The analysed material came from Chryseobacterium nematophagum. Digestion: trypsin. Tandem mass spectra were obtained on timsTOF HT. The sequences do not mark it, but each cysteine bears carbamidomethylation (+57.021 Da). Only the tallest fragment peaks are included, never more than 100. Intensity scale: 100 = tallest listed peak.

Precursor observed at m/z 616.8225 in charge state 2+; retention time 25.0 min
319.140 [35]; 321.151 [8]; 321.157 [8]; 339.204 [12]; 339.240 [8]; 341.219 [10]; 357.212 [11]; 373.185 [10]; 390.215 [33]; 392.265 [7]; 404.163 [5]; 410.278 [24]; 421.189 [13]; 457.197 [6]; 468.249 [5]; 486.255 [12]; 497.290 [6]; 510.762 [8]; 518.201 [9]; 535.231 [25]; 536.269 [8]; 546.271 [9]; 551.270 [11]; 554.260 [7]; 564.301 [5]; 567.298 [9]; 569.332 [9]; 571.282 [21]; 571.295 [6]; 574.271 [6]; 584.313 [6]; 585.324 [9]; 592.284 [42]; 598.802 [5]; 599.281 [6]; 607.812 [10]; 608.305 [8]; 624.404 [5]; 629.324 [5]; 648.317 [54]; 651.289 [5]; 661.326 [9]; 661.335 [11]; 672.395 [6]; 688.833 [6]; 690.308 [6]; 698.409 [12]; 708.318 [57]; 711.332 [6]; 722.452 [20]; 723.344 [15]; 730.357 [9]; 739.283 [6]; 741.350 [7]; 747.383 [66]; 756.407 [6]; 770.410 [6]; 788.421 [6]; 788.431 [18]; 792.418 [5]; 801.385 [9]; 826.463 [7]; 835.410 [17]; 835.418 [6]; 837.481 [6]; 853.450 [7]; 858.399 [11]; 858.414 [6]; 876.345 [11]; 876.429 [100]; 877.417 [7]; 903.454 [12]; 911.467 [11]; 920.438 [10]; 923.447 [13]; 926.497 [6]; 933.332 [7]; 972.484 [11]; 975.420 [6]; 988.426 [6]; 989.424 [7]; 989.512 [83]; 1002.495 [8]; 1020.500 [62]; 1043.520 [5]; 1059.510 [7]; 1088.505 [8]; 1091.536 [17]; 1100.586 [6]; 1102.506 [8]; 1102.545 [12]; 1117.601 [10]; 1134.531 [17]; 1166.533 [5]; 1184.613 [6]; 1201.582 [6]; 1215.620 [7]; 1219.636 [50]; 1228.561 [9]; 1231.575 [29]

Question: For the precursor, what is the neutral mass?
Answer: Computed: 1231.630 Da. Method: (m/z − 1.00728) × 2.

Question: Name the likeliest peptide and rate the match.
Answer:
1. DKLEVLNNCK | 0.99

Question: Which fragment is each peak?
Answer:
- y3, 421.189
- y4, 535.231
- y5, 648.317
- y6, 747.383
- y7, 876.429
- y8, 989.512
- y9, 1117.601
- b3, 357.212
- b4, 486.255
- b5, 585.324
- b6, 698.409
- b8, 926.497
- y3-NH3, 404.163
- y4-NH3, 518.201
- y6-NH3, 730.357
- y7-H2O, 858.414
- y8-NH3, 972.484
- y9-NH3, 1100.586
- b3-H2O, 339.204
- b4-H2O, 468.249
- parent-H2O^2, 607.812
- parent-NH3^2, 608.305

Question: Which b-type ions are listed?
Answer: b3, b4, b5, b6 and b8.

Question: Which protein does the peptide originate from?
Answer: Sulfatase (D1632_07005, A0A3M7LBF3), residues 136 to 145; it is shared, with other genes numbering 1.

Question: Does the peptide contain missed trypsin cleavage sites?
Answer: 1: after K2.

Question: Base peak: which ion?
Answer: It is y7 at m/z 876.429: the last 7 residues (EVLNNCK), charge 1+.